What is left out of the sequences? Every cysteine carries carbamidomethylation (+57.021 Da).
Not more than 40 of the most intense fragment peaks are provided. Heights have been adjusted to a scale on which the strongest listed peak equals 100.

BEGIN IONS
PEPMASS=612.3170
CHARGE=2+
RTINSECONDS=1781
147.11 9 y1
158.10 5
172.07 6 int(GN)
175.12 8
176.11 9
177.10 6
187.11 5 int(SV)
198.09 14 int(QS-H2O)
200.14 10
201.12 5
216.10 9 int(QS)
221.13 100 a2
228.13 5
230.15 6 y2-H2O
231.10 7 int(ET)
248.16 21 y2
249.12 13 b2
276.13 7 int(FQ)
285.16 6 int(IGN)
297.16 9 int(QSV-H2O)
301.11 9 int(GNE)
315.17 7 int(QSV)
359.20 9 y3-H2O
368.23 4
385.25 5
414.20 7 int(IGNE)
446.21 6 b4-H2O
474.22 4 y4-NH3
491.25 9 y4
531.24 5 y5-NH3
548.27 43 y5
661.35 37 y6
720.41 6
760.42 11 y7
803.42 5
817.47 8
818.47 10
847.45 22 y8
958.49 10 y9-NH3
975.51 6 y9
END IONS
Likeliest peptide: TFQSVIGNETK
Certainty: 0.99
PTMs: none | Formula: C53H86N14O19 | Monoisotopic mass: 1222.6194 Da | Intensity explained: 82% | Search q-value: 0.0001 | Protein's organism: Madurella mycetomatis | Observed mass: 1222.619 Da | Order taken from the database: T1-F2, N8-E9

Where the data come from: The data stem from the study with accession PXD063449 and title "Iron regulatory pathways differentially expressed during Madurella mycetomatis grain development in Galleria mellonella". The sample was taken from Madurella mycetomatis. Madurella mycetomatis grain formation was studied in a Galleria mellonella larval infection model by transcriptomics. The sample: strain: MM55; material: mycelia; treatment: iron limitation; time: 7 days; medium: iron-deplete yeast nitrogen base with glucose and glutamine, pH 6.5; extract: SDS lysate, FASP tryptic digest. The sample was digested using trypsin. Recorded with HCD fragmentation (instrument: Q Exactive).